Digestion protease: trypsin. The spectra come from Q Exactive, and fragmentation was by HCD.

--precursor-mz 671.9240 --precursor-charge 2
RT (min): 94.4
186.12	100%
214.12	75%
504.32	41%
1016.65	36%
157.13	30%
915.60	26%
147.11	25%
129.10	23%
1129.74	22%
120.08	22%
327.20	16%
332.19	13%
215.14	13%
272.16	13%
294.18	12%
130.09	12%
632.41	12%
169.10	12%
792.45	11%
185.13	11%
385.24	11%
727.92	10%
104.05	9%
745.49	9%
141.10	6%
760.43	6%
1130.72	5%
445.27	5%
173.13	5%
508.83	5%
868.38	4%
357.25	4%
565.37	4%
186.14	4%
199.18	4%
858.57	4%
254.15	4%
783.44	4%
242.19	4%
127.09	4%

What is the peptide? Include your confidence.
NVITGLIKPLFK
Conf.: very high
Not ruled out: none

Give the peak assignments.
120.08 → F immonium
129.10 → y1-H2O+
130.09 → y1-NH3+
147.11 → y1+
186.12 → a2+
214.12 → b2+
215.14 → internal IT
242.19 → internal IK
254.15 → internal ITG-H2O
272.16 → internal ITG
294.18 → y2+
327.20 → b3+
385.24 → internal ITGL
504.32 → y4+
508.83 → y9++
565.37 → y10++
632.41 → y5+
745.49 → y6+
858.57 → y7+
915.60 → y8+
1016.65 → y9+
1129.74 → y10+

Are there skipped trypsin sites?
No missed cleavages.

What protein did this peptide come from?
U3 small nucleolar RNA-associated protein 22 (UTP22, P53254), residues 1180 to 1191.

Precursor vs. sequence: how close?
Against the calculated m/z of 671.9265, the error is -3.7 ppm.

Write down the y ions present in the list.
y1, y2, y4, y5, y6, y7, y8, y9 and y10.